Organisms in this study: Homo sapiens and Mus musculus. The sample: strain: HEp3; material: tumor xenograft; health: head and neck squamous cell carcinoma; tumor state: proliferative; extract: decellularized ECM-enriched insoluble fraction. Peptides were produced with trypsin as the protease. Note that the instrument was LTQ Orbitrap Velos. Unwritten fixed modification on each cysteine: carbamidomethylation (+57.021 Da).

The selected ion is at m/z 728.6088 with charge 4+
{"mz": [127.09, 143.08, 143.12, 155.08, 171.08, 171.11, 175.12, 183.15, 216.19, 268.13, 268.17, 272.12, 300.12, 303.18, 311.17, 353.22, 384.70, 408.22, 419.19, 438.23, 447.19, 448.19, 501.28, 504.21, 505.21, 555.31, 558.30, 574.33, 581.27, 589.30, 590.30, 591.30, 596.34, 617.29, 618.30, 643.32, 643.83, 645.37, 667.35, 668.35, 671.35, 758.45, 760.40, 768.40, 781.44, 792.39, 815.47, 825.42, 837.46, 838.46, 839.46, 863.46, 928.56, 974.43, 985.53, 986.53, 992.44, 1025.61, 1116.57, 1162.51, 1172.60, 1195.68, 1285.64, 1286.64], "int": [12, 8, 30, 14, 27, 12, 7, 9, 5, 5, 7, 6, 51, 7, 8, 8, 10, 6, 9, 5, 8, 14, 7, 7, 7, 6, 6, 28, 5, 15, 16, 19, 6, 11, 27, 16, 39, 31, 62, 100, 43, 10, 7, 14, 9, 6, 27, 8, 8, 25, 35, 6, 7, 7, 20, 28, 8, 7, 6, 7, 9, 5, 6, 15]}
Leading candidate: GLTGPIGPP(+15.99)GPAGAP(+15.99)GDKGEAGP(+15.99)SGPP(+15.99)GPTGAR
Posterior probability: 0.15
Other contenders: GLTGPIGPP(+15.99)GP(+15.99)AGAP(+15.99)GDKGEAGPSGPP(+15.99)GPTGAR [0.15]; none of these [0.70]
The fragments leave the site open.
Neutral mass: 2910.406 Da
Interpreted peaks under the best match: y1 175.12, y3 303.18, y5 501.28, y6 558.30, y7 671.35, y8 768.40, y8 2+ 384.70, y9 825.42, b2 171.11, b7 596.34, b10 863.46, b4-H2O 311.17, b5-H2O 408.22, a2 143.12